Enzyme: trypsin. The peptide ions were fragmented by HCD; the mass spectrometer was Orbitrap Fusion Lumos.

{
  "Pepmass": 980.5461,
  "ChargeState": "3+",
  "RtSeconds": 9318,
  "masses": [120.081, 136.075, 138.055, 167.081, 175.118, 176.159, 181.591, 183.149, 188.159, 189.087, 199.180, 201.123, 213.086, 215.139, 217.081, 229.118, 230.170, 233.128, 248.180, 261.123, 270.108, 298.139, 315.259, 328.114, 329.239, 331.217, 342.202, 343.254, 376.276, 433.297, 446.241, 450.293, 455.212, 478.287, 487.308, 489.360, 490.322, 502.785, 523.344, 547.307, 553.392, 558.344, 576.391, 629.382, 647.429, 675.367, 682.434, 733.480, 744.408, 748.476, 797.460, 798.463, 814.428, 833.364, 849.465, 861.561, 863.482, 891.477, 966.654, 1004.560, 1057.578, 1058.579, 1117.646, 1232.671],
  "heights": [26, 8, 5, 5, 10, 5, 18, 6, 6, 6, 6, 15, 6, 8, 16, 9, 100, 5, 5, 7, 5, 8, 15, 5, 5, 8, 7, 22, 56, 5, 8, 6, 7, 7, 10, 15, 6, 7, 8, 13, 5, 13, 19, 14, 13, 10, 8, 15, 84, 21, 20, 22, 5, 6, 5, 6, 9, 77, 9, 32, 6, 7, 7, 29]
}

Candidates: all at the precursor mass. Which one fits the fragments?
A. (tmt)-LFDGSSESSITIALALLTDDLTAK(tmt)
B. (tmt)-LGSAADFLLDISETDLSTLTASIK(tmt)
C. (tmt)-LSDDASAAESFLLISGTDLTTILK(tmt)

The answer is B. b and y ion matches: 3 for A, 15 for B and 3 for C.

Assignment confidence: 0.99
Assigned peaks:
imm. F: 120.08
int(ST): 189.09
int(IS): 201.12
int(TL): 215.14
int(SE): 217.08
int(LD): 229.12
cleaved tag: 230.17
a1: 315.26
int(LLD): 342.20
b1: 343.25
y1: 376.28
b3: 487.31
y2: 489.36
b4: 558.34
y3: 576.39
b5: 629.38
y4: 647.43
b6: 744.41
y5: 748.48
y6: 861.56
a7: 863.48
b7: 891.48
b8: 1004.56
b9: 1117.65
b10: 1232.67